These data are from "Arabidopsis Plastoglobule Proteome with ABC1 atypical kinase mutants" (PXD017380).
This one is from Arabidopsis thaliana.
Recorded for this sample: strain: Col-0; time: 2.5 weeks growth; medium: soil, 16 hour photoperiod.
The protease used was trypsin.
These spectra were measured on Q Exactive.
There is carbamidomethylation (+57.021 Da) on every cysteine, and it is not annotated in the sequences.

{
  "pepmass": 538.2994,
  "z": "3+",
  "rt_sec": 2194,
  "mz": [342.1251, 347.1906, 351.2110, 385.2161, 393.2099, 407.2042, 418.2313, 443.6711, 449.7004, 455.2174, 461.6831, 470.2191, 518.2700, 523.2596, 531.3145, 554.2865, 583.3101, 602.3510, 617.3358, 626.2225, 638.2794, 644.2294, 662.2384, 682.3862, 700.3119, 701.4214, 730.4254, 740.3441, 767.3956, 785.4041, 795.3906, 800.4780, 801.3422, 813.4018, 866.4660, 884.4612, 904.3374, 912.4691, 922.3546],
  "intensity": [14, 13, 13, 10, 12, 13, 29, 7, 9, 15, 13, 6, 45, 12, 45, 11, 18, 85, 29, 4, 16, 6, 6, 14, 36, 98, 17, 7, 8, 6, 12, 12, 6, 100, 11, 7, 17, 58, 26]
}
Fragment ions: 347.1906 y3 +EAK, 418.2313 y4 +A, 531.3145 y5 +L, 602.3510 y6 +A, 701.4214 y7 +V, 351.2110 y7(2+), 800.4780 y8 +V, 700.3119 b6, 813.4018 b7 +L, 407.2042 b7(2+), 912.4691 b8 +V, 795.3906 b7-H2O, 785.4041 a7, 455.2174 internal PEDL, 554.2865 internal PEDLV
Peptide: TEKPEDLVVALAEAK - firm, 99%
Chemical formula: C71H121N17O25; Monoisotopic mass: 1611.8720 Da; Precursor error: +2.7 ppm; Explained intensity: 63%; Cleavages seen: 7 of 14; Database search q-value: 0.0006; Observed mass: 1611.876 Da; Order not fixed by the main ion series: T1-D6, E13-K15